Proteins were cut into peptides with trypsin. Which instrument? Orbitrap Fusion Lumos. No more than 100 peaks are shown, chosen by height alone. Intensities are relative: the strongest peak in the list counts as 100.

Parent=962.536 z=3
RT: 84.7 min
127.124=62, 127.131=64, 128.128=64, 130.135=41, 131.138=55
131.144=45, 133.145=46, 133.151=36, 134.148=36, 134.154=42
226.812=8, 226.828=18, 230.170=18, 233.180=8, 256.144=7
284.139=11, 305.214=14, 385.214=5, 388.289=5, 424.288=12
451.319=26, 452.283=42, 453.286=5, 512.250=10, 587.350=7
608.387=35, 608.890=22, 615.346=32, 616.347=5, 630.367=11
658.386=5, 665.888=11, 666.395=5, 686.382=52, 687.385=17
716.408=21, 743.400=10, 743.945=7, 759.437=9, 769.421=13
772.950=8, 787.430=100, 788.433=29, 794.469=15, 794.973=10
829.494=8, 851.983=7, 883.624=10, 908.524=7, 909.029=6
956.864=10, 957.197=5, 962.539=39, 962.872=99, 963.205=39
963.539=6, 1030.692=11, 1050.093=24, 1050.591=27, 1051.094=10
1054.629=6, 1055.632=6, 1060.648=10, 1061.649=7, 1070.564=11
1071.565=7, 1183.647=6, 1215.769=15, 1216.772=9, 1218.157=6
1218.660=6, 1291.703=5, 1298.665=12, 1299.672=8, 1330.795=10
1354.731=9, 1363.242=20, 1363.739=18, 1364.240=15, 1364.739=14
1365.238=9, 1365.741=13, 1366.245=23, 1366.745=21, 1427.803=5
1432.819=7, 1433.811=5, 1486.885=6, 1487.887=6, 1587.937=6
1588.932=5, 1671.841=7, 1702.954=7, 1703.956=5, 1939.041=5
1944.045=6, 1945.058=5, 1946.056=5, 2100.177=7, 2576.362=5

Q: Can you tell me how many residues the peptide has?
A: It has 17 residues.

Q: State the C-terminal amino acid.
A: The residue is lysine (K).

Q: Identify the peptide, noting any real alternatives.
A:
* [TMTpro]-FYATPWLDTGVDGQFK[TMTpro]K[TMTpro], probability 99%

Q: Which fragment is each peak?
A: 127.124 [tag reporter], 127.131 [tag reporter], 128.128 [tag reporter], 130.135 [tag reporter], 131.138 [tag reporter], 131.144 [tag reporter], 133.145 [tag reporter], 133.151 [tag reporter], 134.148 [tag reporter], 134.154 [tag reporter], 256.144 [int(PW-CO)], 284.139 [int(PW)], 305.214 [whole tag], 424.288 [a1], 451.319 [y1], 452.283 [b1], 453.286 [b1 isotope], 512.250 [int(PWLD)], 587.350 [a2], 608.387 [y5++], 608.890 [y5++ isotope], 615.346 [b2], 616.347 [b2 isotope], 658.386 [a3], 686.382 [b3], 687.385 [b3 isotope], 743.945 [y8++], 759.437 [a4], 769.421 [b4-H2O], 787.430 [b4], 788.433 [b4 isotope], 794.469 [y9++], 794.973 [y9++ isotope], 851.983 [y10++], 883.624 [y2], 908.524 [y11++], 909.029 [y11++ isotope], 956.864 [parent-NH3+++], 957.197 [parent-NH3+++ isotope], 962.539 [parent+++], 962.872 [parent+++ isotope], 963.205 [parent+++ 2nd isotope], 963.539 [parent+++ 3rd isotope], 1030.692 [y3], 1050.093 [y13++], 1050.591 [y13++ isotope], 1051.094 [y13++ 2nd isotope], 1070.564 [b6], 1071.565 [b6 isotope], 1183.647 [b7], 1215.769 [y5], 1216.772 [y5 isotope], 1218.157 [b16++], 1218.660 [b16++ isotope], 1298.665 [b8], 1299.672 [b8 isotope], 1330.795 [y6], 1486.885 [y8], 1487.887 [y8 isotope], 1587.937 [y9], 1588.932 [y9 isotope], 1702.954 [y10], 1703.956 [y10 isotope]

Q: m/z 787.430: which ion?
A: m/z 787.430, ion b4, the first 4 residues (FYAT), charge 1+.

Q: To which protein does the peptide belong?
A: PhoD-like phosphatase metallophosphatase domain-containing protein (Bd2384, Q6MKK4), residues 197 to 213.

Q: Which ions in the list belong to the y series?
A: y1, y2, y3, y5, y6, y8, y9, y10, y11 and y13.